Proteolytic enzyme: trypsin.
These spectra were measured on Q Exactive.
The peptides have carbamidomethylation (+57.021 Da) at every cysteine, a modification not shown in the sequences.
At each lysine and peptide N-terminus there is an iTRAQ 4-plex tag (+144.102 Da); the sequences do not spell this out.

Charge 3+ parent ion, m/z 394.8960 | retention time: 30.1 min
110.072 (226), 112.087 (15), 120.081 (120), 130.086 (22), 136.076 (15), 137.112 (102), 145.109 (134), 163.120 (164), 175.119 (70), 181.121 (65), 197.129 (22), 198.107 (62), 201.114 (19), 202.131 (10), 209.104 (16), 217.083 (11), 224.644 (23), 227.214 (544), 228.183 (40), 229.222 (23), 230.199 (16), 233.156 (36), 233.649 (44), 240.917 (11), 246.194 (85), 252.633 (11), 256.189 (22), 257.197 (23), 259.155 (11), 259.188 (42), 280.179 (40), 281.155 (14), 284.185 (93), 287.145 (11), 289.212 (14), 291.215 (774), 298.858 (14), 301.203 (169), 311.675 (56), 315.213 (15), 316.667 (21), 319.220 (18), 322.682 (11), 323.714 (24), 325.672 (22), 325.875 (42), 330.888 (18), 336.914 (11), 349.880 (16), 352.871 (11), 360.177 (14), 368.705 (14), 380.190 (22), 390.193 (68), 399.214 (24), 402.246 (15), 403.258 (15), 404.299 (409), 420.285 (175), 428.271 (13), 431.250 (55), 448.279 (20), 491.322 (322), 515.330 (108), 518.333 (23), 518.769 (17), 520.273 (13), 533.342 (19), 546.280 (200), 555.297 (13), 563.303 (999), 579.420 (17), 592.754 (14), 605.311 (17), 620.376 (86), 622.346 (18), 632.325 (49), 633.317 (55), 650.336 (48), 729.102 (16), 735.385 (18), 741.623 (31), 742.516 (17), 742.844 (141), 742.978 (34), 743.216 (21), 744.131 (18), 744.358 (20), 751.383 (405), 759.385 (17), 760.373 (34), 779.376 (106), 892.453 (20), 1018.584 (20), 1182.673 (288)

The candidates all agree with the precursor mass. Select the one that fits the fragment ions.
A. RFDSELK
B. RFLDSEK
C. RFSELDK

Option A: RFDSELK.

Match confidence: secure, 99%
Interpreted peaks: 563.303 [b3]; 291.215 [y1]; 404.299 [y2]; 751.383 [a5]; 1182.673 [precursor]; 546.280 [b3-NH3]; 420.285 [a2]; 145.109 [tag ion]; 120.081 [imm F]; 515.330 [y3-H2O]; 779.376 [b5]; 620.376 [y4]; 390.193 [b5++]; 633.317 [b4-NH3]; 431.250 [b2-NH3]; 632.325 [b4-H2O]; 650.336 [b4]; 224.644 [b2++]; 325.672 [b4++]; 316.667 [b4-H2O++]; 448.279 [b2]; 892.453 [b6]; 533.342 [y3]; 622.346 [a4]; 112.087 [imm R-NH3]; 217.083 [int(SE)]